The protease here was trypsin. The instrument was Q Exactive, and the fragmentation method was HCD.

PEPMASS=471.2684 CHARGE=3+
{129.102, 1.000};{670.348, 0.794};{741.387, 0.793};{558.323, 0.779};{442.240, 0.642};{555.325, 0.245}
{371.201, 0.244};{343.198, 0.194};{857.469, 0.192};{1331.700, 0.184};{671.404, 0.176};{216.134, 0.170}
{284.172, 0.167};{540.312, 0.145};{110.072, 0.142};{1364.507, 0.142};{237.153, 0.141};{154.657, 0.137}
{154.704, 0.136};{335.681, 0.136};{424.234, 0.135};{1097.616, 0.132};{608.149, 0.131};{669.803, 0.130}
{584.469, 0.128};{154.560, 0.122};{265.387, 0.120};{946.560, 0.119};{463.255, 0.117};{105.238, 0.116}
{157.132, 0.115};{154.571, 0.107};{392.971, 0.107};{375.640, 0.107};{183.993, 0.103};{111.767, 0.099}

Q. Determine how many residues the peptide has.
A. It has 14 residues.

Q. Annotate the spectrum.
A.
y_2 +HK 284.172
y_3 +S 371.201
y_4 +A 442.240
y_5 +L 555.325
y_6 +D 670.348
y_6^2+ 335.681
y_7 +A 741.387
y_9^2+ +AL 463.255
b_2 +SK 216.134
b_6 558.323
b_7 +L 671.404
b_9 +AD 857.469
y_1-H2O 129.102
y_4-H2O 424.234
b_6-H2O 540.312
int VTAA 343.198
imm. H 110.072

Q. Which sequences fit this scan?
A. SKVTAALADLASHK (confidence 99%)

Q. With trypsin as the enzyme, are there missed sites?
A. Cleavage was missed after K2, for a total of 1.

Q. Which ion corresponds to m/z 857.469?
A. m/z 857.469: b_9, the first 9 residues (SKVTAALAD), charge 1+.

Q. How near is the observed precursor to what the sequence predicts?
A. theoretical_mz=471.2683; error=+0.2 ppm.

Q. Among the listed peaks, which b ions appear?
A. b2, b6, b7 and b9.